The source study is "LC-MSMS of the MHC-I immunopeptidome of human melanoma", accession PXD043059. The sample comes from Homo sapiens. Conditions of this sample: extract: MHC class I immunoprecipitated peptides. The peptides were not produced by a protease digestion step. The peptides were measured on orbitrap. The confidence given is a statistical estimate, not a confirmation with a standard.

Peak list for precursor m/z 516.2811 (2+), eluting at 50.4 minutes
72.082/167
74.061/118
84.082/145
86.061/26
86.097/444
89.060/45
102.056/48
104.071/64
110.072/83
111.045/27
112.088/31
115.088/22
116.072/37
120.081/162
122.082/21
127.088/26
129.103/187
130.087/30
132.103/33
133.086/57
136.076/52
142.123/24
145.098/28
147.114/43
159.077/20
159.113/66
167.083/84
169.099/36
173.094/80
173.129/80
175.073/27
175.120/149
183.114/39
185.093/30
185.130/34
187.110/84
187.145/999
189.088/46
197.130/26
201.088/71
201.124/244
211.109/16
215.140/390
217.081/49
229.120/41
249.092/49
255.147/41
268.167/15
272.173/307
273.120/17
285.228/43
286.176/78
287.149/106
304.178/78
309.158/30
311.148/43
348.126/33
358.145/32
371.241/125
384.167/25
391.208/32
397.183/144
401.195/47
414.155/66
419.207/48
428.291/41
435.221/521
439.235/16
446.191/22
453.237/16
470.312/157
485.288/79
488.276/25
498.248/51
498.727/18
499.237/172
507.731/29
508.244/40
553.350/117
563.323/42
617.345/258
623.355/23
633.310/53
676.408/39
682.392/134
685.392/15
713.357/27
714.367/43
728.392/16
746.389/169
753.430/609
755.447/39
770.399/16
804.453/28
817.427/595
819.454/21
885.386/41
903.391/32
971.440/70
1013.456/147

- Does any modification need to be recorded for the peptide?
  Yes. Modification list: oxidation on M5.

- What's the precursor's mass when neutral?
  1030.548 Da, which is the difference m/z − 1.00728 multiplied by 2.

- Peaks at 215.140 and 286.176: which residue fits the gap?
  The residue matching the gap of 71.036 is alanine (A), residue mass 71.037.

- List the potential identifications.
  TLAEM[+15.9949]VVPR, probability 99%

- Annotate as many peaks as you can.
  72.08 = imm V, 74.06 = a1, 86.10 = imm L/I, 102.06 = imm E, 112.09 = imm R-NH3, 173.09 = int. AE-CO, 175.12 = y1, 185.13 = int. LA, 187.15 = a2, 197.13 = b2-H2O, 201.09 = int. AE, 215.14 = b2, 255.15 = y2-NH3, 268.17 = b3-H2O, 272.17 = y2, 286.18 = b3, 348.13 = int. AEM[+15.9949], 371.24 = y3, 470.31 = y4, 553.35 = y5-CH4SO, 617.35 = y5, 682.39 = y6-CH4SO, 746.39 = y6, 753.43 = y7-CH4SO, 817.43 = y7

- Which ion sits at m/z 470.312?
  m/z 470.312 is y4: the last 4 residues (VVPR), charge 1+.